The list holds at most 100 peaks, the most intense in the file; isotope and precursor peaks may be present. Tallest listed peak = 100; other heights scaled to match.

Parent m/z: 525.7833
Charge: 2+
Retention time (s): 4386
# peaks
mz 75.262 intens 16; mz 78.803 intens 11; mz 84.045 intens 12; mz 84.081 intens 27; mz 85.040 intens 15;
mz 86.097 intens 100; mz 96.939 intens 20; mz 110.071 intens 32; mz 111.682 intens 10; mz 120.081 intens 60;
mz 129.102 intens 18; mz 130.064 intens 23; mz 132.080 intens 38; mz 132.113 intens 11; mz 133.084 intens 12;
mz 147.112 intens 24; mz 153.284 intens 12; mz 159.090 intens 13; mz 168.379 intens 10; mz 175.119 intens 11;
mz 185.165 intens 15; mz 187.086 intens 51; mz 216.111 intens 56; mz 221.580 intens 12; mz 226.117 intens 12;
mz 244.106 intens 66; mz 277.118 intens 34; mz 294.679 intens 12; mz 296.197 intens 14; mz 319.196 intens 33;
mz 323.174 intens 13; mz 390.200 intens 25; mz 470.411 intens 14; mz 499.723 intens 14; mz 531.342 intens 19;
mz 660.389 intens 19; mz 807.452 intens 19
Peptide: GWFEIVTAK (prob. 99%)
Share of listed intensity explained: 58%; Cleavages seen: 5 of 8; Source protein: D-lactate dehydrogenase (cytochrome) (NITMOv2_1866, A0A0K2GBE0); Location: 581-589
Peak identities: 84.045 immonium E-H2O, 84.081 immonium K-NH3, 86.097 immonium L/I, 120.081 immonium F, 129.102 y(1)-H2O, 147.112 y(1), 159.090 immonium W, 216.111 a(2), 244.106 b(2), 277.118 internal-FE, 319.196 y(3), 390.200 internal-FEI, 531.342 y(5), 660.389 y(6), 807.452 y(7)

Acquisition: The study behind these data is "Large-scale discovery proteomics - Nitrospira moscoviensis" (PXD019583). Species: Nitrospira moscoviensis. Recorded for this sample: run type: fraction series; strain: M-1; genome: NZ_CP011801.1; material: cells; medium: NOB mineral salts medium with nitrite; setting: membrane bioreactor, steady state; extract: soluble protein fraction, high pH reversed-phase fractionated; fraction: high pH fraction 7. Proteins were digested with trypsin. Which instrument? Q Exactive.